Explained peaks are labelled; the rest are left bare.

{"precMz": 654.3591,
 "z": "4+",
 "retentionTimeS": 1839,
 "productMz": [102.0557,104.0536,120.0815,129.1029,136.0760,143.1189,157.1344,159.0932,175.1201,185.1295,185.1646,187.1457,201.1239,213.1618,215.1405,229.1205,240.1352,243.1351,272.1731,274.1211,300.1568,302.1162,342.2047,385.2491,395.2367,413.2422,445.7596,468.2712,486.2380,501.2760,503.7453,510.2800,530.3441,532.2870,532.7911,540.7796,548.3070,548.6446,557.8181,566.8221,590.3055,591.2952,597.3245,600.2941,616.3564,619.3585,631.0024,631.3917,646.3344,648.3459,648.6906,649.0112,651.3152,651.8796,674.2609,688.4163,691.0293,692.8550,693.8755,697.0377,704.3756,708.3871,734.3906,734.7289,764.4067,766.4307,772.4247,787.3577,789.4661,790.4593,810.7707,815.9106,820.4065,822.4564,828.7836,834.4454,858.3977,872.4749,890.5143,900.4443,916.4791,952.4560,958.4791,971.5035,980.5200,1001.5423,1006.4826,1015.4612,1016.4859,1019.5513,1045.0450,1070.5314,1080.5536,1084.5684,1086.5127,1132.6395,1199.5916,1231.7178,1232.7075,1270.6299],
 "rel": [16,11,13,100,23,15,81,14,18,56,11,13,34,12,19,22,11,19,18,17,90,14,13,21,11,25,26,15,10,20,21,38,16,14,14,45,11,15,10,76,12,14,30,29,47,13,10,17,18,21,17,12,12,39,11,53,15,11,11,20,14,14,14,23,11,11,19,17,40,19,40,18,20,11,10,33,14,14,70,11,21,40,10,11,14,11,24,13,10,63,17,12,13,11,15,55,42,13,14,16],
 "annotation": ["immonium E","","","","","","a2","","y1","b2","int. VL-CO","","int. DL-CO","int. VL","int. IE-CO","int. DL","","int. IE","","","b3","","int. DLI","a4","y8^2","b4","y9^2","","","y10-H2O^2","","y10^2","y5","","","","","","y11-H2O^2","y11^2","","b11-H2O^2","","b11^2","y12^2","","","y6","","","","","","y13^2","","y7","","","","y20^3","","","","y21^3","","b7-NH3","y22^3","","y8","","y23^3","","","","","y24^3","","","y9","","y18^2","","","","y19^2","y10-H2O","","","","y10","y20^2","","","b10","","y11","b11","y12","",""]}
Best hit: IADLIEKDGEDLAVLETTGTGKGLR (confidence 0.99)
Chemical formula: C112H192N30O41; Calculated monoisotopic mass: 2613.3861 Da; Matched intensity: 58%; Backbone bonds with an ion: 19 of 24; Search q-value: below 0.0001; Protein match: Aldehyde dehydrogenase family (DEACI_1276, A0A8S0VWA3); Species: Acididesulfobacillus acetoxydans; Measured neutral mass: 2613.407 Da

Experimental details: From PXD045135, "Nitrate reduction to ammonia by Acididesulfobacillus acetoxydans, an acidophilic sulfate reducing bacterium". Organism of origin: Acididesulfobacillus acetoxydans. The sample: strain: DSM 29876; material: cells; medium: anoxic basal medium with glycerol and yeast extract; time: mid-exponential phase; treatment: sulfate as electron acceptor (20 mM sulfate). The digest was prepared with trypsin. Spectra were recorded on Orbitrap Exploris 480 using HCD fragmentation.